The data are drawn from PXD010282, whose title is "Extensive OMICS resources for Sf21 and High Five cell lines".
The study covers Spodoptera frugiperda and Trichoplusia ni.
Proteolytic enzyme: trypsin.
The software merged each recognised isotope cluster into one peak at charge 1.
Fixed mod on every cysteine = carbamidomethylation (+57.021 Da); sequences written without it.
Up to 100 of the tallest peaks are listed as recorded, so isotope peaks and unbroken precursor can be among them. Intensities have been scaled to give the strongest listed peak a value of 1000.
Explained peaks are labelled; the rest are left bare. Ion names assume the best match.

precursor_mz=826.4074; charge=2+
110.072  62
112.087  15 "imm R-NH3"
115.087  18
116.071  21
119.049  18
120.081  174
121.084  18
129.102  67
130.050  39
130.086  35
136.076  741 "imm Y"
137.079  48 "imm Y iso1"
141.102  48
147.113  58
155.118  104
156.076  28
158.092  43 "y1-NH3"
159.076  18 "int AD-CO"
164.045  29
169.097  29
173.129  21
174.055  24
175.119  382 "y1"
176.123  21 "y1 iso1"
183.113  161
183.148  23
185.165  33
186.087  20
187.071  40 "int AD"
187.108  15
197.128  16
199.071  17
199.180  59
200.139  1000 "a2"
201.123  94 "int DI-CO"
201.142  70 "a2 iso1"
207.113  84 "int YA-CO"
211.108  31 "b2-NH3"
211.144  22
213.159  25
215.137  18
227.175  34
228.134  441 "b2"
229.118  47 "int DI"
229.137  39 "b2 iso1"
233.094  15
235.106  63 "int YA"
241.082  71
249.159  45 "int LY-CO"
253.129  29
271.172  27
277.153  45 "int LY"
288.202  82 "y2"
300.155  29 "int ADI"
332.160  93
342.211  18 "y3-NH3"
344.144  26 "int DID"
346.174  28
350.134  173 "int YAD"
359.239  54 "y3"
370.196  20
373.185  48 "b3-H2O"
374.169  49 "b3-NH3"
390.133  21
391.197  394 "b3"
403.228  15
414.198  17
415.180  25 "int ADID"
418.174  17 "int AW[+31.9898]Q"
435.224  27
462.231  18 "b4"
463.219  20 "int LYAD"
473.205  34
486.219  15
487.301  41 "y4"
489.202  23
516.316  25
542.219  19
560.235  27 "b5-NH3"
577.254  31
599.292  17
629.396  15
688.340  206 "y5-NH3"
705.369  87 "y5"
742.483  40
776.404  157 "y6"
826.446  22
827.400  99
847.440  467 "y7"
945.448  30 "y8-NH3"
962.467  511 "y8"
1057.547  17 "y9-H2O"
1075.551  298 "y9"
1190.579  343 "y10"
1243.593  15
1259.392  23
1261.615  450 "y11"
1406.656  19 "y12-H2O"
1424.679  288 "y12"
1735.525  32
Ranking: {"NLYADIDAAW[+31.9898]QALR": "90%"}
Mods: dioxidation on W10; Formula: C73H110N20O24; Theoretical neutral mass: 1650.8002 Da; Explained intensity: 78%; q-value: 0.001; Neutral mass: 1650.800 Da; Order taken from the database: N1-L2